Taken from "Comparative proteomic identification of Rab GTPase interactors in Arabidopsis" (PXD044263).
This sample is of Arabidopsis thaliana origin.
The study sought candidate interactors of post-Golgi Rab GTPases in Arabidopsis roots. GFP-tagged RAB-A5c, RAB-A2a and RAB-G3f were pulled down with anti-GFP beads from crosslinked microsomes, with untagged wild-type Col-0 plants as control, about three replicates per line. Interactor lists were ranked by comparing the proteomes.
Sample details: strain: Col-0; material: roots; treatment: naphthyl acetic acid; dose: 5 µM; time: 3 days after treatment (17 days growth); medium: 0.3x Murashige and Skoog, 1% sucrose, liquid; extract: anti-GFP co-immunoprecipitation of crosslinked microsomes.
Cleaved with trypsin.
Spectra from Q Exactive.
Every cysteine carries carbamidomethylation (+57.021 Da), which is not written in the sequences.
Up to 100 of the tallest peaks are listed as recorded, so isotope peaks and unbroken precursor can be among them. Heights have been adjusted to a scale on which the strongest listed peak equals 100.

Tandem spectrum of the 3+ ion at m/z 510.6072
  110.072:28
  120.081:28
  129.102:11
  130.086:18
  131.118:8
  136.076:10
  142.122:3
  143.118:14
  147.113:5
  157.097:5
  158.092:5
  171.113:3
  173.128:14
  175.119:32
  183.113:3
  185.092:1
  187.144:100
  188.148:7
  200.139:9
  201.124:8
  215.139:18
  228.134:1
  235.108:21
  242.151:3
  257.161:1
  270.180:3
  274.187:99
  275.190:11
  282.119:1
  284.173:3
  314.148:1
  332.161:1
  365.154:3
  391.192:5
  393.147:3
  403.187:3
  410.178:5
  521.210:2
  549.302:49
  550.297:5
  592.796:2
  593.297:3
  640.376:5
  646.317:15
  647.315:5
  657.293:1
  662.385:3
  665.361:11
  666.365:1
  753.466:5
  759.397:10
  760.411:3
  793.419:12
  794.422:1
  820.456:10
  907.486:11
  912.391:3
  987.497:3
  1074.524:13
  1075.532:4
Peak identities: 175.119 y1 +R, 274.187 y2 +V, 665.361 y5 +YLD, 793.419 y6 +Q, 987.497 y8 +GH, 1074.524 y9 +S, 215.139 b2 +TL, 158.092 y1-NH3, 257.161 y2-NH3, 592.796 y10-H2O++, 187.144 a2, 242.151 internal LQ, 282.119 internal SGH, 410.178 internal QSGH, 110.072 imm H, 136.076 imm Y, 188.148 a2 isotope, 275.190 y2 isotope, 666.365 y5 isotope, 794.422 y6 isotope, 1075.532 y9 isotope
Top candidate: TLLQSGHQYLDVR
Confidence: 99%
Other contenders: none
Molecular formula: C67H108N20O21; Monoisotopic mass: 1528.7998 Da; Precursor mass error: -0.0 ppm; Intensity explained: 55%; Bonds covered: 7 of 12; Observed mass: 1528.800 Da